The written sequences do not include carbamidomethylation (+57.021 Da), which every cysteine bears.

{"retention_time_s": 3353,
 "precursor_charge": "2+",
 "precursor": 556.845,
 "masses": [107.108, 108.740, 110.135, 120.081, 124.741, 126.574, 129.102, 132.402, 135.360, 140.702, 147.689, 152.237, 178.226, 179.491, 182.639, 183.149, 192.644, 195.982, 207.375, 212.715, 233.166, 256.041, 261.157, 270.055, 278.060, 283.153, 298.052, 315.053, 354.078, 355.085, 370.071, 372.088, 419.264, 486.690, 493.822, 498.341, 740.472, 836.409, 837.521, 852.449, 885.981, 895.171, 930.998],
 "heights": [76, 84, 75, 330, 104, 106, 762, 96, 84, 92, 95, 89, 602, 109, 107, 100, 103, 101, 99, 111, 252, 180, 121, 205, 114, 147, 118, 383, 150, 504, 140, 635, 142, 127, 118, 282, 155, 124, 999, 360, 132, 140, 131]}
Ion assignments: {"498.341": "y4", "740.472": "y6 +LE", "837.521": "y7 +P", "419.264": "y7²⁺", "120.081": "F immonium"}
Candidate: KFPLEPIIR, 0.90
Molecular formula: C54H89N13O12
Monoisotopic mass: 1111.6754 Da
Cleavages seen: 3 of 8
Precursor neutral mass: 1111.675 Da
Residues the ladder does not order: K1-F2, L4-E5, P6-R9

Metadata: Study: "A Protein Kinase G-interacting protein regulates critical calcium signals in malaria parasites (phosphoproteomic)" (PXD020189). The biological source of the sample is Plasmodium berghei ANKA. Sample details: strain: ANKA. The enzyme used for digestion was trypsin. Acquisition instrument: Orbitrap Fusion Lumos.